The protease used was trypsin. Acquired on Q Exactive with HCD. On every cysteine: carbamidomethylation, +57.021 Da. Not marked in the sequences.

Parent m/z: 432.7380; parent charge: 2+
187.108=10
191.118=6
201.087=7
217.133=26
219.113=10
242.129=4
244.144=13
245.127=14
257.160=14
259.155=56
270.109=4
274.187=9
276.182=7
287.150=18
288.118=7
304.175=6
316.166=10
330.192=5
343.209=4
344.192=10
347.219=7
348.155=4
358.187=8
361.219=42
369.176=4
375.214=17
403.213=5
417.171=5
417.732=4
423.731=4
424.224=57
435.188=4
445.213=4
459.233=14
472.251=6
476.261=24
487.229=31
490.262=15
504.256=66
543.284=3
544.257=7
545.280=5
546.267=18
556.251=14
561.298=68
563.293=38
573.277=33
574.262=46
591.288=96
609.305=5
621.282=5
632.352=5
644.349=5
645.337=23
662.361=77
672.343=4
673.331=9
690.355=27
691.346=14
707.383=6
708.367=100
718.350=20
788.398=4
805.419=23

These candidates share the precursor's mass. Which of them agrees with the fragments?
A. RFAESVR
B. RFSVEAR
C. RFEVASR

Option A. b and y ions matched: 10 for A, 4 for B and 4 for C.

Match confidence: 0.99
Explained peaks: y2 (274.187), y3 (361.219), y4 (490.262), y5 (561.298), y6 (708.367), b2 (304.175), b3 (375.214), b4 (504.256), b5 (591.288), b6 (690.355), y2-NH3 (257.160), y3-H2O (343.209), y3-NH3 (344.192), y4-H2O (472.251), y5-H2O (543.284), y6-NH3 (691.346), b2-NH3 (287.150), b3-NH3 (358.187), b4-NH3 (487.229), b5-H2O (573.277), b5-NH3 (574.262), b6-H2O (672.343), b6-NH3 (673.331), a2 (276.182), a3 (347.219), a4 (476.261), a5 (563.293), a6 (662.361), parent-H2O²⁺ (423.731), parent-NH3²⁺ (424.224), internal SV (187.108), internal FA-CO (191.118), internal AE (201.087), internal FA (219.113), internal AES-H2O (270.109), internal AES (288.118), internal FAE (348.155), internal FAES (435.188)